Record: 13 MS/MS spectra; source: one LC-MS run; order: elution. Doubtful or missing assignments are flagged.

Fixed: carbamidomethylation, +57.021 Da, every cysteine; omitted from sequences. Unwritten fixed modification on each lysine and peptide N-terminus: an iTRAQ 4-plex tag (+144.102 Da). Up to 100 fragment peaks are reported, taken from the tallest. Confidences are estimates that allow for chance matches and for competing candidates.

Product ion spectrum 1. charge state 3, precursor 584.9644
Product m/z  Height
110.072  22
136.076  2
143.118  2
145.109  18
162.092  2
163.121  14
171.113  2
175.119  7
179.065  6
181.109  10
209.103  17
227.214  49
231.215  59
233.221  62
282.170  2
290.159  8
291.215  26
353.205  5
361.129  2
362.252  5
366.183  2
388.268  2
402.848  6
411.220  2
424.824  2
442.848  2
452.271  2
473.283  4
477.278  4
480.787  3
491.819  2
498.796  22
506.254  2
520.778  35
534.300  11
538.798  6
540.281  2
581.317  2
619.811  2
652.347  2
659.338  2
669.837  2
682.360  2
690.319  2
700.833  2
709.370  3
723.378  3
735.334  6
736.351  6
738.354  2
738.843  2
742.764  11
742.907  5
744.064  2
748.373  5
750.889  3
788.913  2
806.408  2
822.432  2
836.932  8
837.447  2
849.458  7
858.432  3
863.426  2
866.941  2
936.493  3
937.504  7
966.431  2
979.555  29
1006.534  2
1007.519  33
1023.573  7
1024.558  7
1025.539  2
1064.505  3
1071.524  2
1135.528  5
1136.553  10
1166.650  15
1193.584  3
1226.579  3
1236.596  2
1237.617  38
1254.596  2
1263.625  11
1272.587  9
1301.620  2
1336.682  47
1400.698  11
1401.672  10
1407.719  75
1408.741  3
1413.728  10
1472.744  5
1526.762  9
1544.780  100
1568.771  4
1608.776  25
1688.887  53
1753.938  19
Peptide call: not identified

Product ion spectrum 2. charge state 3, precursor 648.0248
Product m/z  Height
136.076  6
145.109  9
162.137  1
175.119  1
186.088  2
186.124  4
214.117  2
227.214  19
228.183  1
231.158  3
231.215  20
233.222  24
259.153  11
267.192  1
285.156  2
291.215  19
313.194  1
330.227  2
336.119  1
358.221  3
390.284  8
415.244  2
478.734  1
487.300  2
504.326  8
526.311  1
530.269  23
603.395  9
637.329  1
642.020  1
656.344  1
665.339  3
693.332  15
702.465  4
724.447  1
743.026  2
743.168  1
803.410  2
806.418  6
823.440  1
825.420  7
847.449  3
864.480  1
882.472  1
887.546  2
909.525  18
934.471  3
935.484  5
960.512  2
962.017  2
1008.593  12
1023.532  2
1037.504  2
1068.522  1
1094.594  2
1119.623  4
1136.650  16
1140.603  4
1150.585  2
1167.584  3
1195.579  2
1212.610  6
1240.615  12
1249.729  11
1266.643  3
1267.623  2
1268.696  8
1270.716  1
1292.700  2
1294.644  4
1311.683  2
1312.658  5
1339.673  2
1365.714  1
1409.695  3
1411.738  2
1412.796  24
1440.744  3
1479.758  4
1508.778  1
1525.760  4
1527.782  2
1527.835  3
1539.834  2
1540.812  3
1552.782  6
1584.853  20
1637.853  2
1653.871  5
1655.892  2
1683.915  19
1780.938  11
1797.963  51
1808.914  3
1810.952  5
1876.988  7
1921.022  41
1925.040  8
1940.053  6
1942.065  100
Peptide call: none found

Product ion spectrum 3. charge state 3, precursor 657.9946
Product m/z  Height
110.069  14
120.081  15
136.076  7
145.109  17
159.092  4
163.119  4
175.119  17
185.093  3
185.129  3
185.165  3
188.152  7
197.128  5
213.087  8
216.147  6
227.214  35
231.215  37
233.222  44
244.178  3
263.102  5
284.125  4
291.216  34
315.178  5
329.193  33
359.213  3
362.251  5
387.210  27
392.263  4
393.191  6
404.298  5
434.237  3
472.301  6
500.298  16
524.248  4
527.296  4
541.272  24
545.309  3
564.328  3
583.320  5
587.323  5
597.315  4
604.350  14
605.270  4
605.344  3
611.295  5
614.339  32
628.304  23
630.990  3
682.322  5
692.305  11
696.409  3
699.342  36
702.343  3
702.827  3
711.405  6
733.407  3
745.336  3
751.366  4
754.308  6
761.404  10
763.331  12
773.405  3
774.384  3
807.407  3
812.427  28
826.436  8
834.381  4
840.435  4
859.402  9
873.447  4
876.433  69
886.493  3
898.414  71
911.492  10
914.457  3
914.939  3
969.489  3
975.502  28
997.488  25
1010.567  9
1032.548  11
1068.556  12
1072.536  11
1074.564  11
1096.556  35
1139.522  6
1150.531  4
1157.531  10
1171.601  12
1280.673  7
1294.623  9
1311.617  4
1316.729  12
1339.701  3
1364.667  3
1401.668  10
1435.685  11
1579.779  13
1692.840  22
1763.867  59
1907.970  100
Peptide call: AGNLNFDVVIASPDAM(+15.99)R + a sodium ion in place of a proton (+21.982 Da) (site open)
Probability correct: 0.90
Could also be: none
Taxon: Neisseria gonorrhoeae
Marked peaks: immonium F (120.081); cleaved tag (145.109); y1 (175.119); a1 (188.152); b1 (216.147); internal PDA (284.125); y3-64 (329.193); a3 (359.213); b3 (387.210); y3 (393.191); a4 (472.301); b4 (500.298); y5-64 (541.272); b5-17 (597.315); y5 (605.270); b5 (614.339); y6-64 (628.304); y6 (692.305); y7-64 (699.342); y7-18 (745.336); b6 (761.404); y7 (763.331); y8-64 (812.427); y8-17 (859.402); y8 (876.433); b7 (898.414); y9-64 (911.492); a8 (969.489); y9 (975.502); b8 (997.488); y10-64 (1010.567); a9 (1068.556); y10 (1074.564); b9 (1096.556); b11 (1280.673); b14 (1579.779); y16-64 (1692.840)

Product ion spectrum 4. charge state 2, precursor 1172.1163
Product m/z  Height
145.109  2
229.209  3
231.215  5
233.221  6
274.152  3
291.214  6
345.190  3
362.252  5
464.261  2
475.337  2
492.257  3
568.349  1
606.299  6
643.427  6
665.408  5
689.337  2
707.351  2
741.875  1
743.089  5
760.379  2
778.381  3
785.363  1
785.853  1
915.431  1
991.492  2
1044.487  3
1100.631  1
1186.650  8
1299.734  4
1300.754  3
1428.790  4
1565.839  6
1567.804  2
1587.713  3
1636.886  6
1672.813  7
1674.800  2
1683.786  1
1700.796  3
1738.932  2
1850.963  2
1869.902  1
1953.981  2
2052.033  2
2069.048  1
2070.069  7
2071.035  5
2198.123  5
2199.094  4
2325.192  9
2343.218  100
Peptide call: no reliable match

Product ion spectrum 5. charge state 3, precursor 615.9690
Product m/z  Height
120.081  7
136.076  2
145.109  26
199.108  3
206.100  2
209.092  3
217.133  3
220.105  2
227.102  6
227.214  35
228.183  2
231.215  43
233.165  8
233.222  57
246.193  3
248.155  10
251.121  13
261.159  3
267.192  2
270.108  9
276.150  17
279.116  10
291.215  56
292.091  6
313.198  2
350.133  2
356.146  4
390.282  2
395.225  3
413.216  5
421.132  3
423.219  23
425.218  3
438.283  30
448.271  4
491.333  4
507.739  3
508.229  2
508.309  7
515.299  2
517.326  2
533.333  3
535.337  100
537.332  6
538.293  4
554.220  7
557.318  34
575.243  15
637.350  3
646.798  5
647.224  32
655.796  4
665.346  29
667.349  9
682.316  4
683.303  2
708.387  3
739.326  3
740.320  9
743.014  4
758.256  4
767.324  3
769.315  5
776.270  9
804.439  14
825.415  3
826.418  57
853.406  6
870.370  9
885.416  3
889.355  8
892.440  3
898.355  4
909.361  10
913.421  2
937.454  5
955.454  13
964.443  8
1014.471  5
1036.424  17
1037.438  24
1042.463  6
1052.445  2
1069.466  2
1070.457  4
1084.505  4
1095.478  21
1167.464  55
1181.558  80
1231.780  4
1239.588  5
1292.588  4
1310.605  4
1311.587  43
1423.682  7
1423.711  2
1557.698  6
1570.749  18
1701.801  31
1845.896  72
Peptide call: MFIEPEEPGDPFK and a sodium ion in place of a proton (+21.982 Da), position not fixed by the fragments
Probability correct: 0.90
Could also be: none
Taxon: Neisseria gonorrhoeae
Marked peaks: immonium F (120.081); cleaved tag (145.109); a1 (248.155); internal PGD (270.108); b1 (276.150); y1 (291.215); internal EPE (356.146); a2 (395.225); internal E(+21.98)PGD (421.132); b2 (423.219); y2 (438.283); a3 (508.309); y3-18 (517.326); y3 (535.337); a4 (637.350); y10-18^2+ (646.798); internal PEE(+21.98)PGD (647.224); b4 (665.346); y6 (804.439); y7-18 (937.454); y7 (955.454); a7 (1014.471); b7 (1042.463); y8 (1084.505); y9 (1181.558); y10-18 (1292.588); y10 (1310.605); y11 (1423.682); y12 (1570.749); precursor (1845.896)

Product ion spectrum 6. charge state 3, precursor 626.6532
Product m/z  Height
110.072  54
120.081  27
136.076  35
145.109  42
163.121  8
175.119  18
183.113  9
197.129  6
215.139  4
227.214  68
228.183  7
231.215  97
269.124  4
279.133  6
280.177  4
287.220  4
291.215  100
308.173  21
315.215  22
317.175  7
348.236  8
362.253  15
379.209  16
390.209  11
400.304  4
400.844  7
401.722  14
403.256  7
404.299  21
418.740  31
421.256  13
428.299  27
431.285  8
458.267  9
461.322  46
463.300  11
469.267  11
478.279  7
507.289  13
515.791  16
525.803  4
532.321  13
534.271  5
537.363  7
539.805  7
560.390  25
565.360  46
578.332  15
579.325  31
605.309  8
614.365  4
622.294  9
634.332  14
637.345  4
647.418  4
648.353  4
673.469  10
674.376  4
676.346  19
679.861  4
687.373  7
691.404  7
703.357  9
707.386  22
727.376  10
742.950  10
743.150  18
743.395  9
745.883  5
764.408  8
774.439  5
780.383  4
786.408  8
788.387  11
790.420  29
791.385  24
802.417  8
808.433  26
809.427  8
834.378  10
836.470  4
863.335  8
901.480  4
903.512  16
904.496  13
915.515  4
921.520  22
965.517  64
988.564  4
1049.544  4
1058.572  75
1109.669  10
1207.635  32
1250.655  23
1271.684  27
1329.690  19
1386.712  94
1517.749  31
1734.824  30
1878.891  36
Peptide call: YITGQTLHVN(+0.98)GGMLMP picked at isotope +1
Probability correct: 0.90
Could also be: none
Chemical formula: C80[13C]3H133N20[15N]O24S2 | Calculated mass: 1875.9345 Da | Explained intensity: 30% | Backbone bonds with an ion: 10 of 15 | Taxon: Neisseria gonorrhoeae
Marked peaks: immonium H (110.072); immonium Y (136.076); cleaved tag (145.109); a1 (280.177); b1 (308.173); b2 (421.256); b4 (579.325); b5 (707.386); b6-18 (790.420); b6 (808.433); b7-18 (903.512); b7-17 (904.496); b7 (921.520); b8 (1058.572); b11 (1329.690); b12 (1386.712); b13 (1517.749)

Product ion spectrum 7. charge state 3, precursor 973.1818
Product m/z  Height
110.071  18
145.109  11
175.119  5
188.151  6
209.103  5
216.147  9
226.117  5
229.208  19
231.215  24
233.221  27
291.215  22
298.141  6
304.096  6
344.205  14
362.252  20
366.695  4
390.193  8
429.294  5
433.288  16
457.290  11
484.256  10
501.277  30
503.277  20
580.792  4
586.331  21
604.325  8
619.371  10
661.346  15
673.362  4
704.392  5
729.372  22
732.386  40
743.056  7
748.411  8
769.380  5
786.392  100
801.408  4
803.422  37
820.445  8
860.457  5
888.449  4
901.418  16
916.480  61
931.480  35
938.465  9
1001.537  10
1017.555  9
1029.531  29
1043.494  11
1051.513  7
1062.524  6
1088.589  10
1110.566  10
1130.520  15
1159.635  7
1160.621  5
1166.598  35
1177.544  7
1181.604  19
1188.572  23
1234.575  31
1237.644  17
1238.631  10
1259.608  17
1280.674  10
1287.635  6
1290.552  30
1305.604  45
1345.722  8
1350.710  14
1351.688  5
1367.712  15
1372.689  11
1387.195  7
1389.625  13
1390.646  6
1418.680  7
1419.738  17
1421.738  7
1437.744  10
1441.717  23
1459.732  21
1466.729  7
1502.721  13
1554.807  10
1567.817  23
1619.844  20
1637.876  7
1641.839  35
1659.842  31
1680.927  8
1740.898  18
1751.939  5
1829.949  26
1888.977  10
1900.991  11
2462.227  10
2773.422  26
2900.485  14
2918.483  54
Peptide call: no confident match

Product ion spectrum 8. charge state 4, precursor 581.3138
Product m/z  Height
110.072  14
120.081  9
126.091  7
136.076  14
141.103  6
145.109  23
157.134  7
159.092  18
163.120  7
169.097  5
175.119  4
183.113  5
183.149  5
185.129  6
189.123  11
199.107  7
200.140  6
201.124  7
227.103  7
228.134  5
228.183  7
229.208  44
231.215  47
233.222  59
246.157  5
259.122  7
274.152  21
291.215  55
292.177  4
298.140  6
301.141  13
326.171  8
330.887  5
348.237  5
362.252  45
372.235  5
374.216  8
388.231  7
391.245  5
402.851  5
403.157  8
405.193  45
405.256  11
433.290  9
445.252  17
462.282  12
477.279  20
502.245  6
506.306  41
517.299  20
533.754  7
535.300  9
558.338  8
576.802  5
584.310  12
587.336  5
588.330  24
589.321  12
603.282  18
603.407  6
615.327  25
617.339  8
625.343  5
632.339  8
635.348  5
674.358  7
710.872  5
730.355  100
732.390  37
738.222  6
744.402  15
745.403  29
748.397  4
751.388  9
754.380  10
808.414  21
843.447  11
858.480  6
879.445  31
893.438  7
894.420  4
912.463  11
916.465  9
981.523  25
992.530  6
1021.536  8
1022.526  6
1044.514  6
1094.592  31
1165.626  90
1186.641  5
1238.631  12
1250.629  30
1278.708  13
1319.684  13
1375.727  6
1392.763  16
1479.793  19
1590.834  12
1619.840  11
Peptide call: unidentified

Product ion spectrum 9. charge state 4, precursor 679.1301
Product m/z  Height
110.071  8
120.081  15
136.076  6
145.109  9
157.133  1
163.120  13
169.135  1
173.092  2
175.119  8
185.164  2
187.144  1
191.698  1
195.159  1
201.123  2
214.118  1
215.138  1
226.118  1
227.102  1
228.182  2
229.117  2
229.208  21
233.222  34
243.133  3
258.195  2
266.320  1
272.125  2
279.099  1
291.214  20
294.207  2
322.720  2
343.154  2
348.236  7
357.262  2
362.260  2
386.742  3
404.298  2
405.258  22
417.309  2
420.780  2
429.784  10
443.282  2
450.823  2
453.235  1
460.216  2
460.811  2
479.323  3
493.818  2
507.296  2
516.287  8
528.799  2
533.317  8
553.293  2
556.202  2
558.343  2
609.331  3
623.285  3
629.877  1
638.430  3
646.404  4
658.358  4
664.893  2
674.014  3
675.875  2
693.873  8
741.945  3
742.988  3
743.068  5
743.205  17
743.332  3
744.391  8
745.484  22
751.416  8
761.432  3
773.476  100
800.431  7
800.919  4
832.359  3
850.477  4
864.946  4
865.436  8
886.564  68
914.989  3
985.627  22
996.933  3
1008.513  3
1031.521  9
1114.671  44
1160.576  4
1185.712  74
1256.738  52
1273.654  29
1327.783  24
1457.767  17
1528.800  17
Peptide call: KLGGEIVEAAAILEFTDLQGGK plus a sodium ion in place of a proton (+21.982 Da), site not determined
Probability correct: 0.90
Could also be: none
Taxon: Neisseria gonorrhoeae
Marked peaks: immonium F (120.081); cleaved tag (145.109); internal VE-28 (201.123); internal AAA (214.118); internal EI-28 (215.138); internal VE (229.117); internal EI (243.133); internal EAA (272.125); y1 (291.214); b3^2+ (294.207); b4^2+ (322.720); y2 (348.236); y3 (405.258); b1 (417.309); y4-17 (516.287); y4 (533.317); y5 (646.404); y11^2+ (693.873); a5 (745.484); b5 (773.476); y14^2+ (800.431); y15^2+ (864.946); b6 (886.564); b7 (985.627); y8 (1031.521); b8 (1114.671); y9 (1160.576); b9 (1185.712); b10 (1256.738); y10 (1273.654); b11 (1327.783); y12 (1457.767); y13 (1528.800)

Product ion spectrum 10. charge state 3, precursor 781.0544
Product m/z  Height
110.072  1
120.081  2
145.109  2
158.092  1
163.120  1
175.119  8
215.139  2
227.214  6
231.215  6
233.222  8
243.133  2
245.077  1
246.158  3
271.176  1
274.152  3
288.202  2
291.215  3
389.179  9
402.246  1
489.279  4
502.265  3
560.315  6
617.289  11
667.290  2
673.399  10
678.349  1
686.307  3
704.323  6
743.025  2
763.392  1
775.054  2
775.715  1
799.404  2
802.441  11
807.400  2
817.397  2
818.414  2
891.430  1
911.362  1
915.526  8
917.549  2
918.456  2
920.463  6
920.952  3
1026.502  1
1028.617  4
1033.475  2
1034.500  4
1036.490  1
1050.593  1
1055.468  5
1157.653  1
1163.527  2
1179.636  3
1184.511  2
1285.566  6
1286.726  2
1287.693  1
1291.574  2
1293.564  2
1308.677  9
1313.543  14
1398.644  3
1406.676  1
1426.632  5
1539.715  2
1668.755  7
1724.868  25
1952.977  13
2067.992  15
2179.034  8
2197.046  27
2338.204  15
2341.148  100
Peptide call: EDLDSLTDEEIIELASNLR plus a sodium ion in place of a proton (+21.982 Da), site not determined
Probability correct: 0.90
Could also be: none
Taxon: Neisseria gonorrhoeae
Marked peaks: cleaved tag (145.109); y1-17 (158.092); y1 (175.119); internal LT (215.139); internal EI (243.133); a1 (246.158); y2-17 (271.176); b1 (274.152); y2 (288.202); b2 (389.179); y3 (402.246); y4 (489.279); b3 (502.265); y5 (560.315); b4 (617.289); y6 (673.399); b5-18 (686.307); b5 (704.323); precursor-18^3+ (775.054); y7 (802.441); y8 (915.526); b7 (918.456); y9 (1028.617); b8 (1033.475); y18^2+ (1034.500); y10 (1157.653); b9 (1184.511); y11 (1308.677); b10 (1313.543); a11 (1398.644); y12-17 (1406.676); b11 (1426.632); b12 (1539.715); b13 (1668.755); y15 (1724.868); y17 (1952.977); y18 (2067.992); precursor (2341.148)

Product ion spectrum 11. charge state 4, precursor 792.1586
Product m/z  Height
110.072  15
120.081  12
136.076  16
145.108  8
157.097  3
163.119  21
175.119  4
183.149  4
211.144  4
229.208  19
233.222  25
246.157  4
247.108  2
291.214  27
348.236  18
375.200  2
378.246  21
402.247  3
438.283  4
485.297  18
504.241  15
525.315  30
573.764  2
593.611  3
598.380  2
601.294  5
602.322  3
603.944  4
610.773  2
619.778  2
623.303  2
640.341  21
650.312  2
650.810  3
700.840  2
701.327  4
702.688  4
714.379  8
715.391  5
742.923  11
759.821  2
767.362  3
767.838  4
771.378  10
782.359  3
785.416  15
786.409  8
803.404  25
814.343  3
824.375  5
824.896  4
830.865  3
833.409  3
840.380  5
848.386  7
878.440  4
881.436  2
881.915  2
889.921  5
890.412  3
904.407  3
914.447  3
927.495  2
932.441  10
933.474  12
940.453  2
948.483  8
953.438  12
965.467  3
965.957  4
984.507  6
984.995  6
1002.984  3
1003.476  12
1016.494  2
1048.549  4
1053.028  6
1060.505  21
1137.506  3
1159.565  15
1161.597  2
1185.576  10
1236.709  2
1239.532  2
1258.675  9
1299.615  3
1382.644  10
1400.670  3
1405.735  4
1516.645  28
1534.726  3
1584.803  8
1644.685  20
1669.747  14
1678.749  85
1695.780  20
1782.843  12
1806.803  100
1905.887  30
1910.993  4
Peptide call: TEEPIAYLHGGYDGIFPLVEEALHGK plus a sodium ion in place of a proton (+21.982 Da), site not determined
Probability correct: 0.90
Could also be: none
Taxon: Neisseria gonorrhoeae
Marked peaks: immonium H (110.072); immonium F (120.081); immonium Y (136.076); cleaved tag (145.108); b1 (246.157); y1 (291.214); y2 (348.236); b2 (375.200); y3 (485.297); b3 (504.241); y4 (598.380); b4 (601.294); b5 (714.379); b6 (785.416); y7 (927.495); b7 (948.483); b16^2+ (965.467); y17^2+ (984.507); y18^2+ (1053.028); y10 (1236.709); b24-18^2+ (1400.670); b14 (1669.747); b15 (1782.843); y16 (1910.993)

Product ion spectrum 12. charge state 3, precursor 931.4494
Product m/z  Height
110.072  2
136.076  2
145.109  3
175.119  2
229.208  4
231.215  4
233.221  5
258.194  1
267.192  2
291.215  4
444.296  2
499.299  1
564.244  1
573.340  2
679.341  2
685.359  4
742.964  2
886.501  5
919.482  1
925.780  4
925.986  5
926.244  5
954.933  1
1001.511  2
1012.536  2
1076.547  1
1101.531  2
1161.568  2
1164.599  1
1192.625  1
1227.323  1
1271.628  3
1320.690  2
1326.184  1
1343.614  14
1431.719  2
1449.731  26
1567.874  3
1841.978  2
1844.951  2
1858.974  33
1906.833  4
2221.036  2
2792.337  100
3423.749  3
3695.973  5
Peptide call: LYEEIGEEVDERYDAIEEVLGR + a sodium ion in place of a proton (+21.982 Da) (site open)
Probability correct: 0.40
Could also be: anything else, 0.60
Marked peaks: immonium Y (136.076); cleaved tag (145.109); y1 (175.119); b1 (258.194); y4 (444.296); internal DERY (564.244); y5 (573.340); b4 (679.341); y6-17 (685.359); y8 (886.501); precursor-17^3+ (925.780); y9 (1001.511); y10 (1164.599); y11 (1320.690); b10 (1343.614); y12-18 (1431.719); y12 (1449.731); b14 (1906.833); precursor (2792.337)

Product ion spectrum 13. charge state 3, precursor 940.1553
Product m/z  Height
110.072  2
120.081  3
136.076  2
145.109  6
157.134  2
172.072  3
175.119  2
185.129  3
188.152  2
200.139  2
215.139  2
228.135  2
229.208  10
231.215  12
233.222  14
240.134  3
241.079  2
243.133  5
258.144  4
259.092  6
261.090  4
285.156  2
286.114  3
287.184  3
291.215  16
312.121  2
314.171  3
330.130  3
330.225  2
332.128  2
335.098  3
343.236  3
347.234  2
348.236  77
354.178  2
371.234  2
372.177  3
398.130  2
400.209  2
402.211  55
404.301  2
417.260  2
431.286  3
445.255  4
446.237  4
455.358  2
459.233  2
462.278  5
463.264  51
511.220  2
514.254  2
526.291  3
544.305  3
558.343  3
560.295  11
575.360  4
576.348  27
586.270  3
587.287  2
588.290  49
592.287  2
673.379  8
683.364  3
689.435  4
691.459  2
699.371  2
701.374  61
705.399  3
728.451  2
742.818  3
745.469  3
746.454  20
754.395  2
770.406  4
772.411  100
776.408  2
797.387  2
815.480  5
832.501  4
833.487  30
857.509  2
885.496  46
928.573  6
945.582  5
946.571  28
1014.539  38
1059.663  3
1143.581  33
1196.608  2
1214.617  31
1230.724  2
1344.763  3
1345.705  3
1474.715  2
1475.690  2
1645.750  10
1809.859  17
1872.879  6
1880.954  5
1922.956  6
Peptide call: AADWIALEEAMENGNILSGIIN(+0.98)GK
Probability correct: 0.99
Could also be: none
Chemical formula: C118[13C]6H200N30[15N]2O40S | Calculated mass: 2817.4462 Da | Explained intensity: 81% | Backbone bonds with an ion: 20 of 23
Marked peaks: cleaved tag (145.109); internal IA-28 (157.134); internal NG (172.072); internal IA (185.129); a1 (188.152); internal NI-28 (200.139); internal LE-28 (215.139); internal NI (228.135); internal LSG-18 (240.134); internal LE (243.133); internal LSG (258.144); internal EE (259.092); internal ME (261.090); internal GNI (285.156); internal NGN (286.114); b2 (287.184); y1 (291.215); internal EEA-18 (312.121); internal ALE (314.171); internal EEA (330.130); y2-18 (330.225); internal EAM (332.128); y2 (348.236); internal LEE (372.177); b3 (402.211); y3-18 (445.255); y3-17 (446.237); y3 (463.264); a4 (560.295); y4 (576.348); b4 (588.290); a5 (673.379); b5-18 (683.364); y5 (689.435); b5 (701.374); y6 (746.454); b6-18 (754.395); b6 (772.411); y7-18 (815.480); y7 (833.487); b7 (885.496); y8 (946.571); b8 (1014.539); y9 (1059.663); b9 (1143.581); b10-18 (1196.608); b10 (1214.617); y11 (1230.724); y12 (1344.763); b12 (1474.715); b16 (1872.879)

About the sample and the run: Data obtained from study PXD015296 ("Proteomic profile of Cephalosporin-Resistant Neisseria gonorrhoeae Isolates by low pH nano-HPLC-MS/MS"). Source species: Neisseria gonorrhoeae. The study compares the whole-cell proteomes of three extended-spectrum cephalosporin-resistant Neisseria gonorrhoeae clinical isolates with the susceptible reference strain ATCC 49226 to explore resistance mechanisms. All four strains were labelled with iTRAQ 4plex, mixed, and fractionated by high-pH reversed-phase chromatography before low-pH nano-LC-MS/MS. Experimental condition: material: cells; medium: GC agar; time: 20 h growth; extract: whole-cell lysate, tryptic peptides; itraq channels: reference strain ATCC 49226 (114) and three cephalosporin-resistant clinical isolates (115, 116, 117). The peptides come from proteins digested with trypsin. Data were collected on Q Exactive.